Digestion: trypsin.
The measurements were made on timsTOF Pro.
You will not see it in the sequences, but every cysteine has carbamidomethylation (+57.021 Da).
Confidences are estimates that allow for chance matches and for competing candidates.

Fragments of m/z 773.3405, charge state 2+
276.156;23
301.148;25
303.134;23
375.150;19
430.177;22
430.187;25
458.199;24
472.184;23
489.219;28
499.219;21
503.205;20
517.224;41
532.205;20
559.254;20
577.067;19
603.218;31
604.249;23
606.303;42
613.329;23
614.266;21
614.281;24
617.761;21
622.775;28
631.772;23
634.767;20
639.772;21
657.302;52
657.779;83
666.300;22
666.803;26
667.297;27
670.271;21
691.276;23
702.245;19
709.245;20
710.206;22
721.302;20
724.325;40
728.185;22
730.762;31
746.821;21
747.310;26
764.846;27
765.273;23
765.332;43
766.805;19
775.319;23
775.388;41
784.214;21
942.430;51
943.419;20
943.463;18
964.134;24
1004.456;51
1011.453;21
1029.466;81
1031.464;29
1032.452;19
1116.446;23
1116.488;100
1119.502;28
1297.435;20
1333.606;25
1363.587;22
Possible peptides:
- DVSQSSSYSQ(+0.98)TEVK (very low)
Neutral mass: 1544.666 Da
Annotation:
430.187  b4+
517.224  b5+
604.249  b6+
614.266  y11-NH3++
622.775  y11++
657.779  y12-NH3++
666.300  y12++
666.803  y12++ iso1
691.276  b7+
942.430  y8+
1011.453  y9-H2O+
1029.466  y9+
1116.488  y10+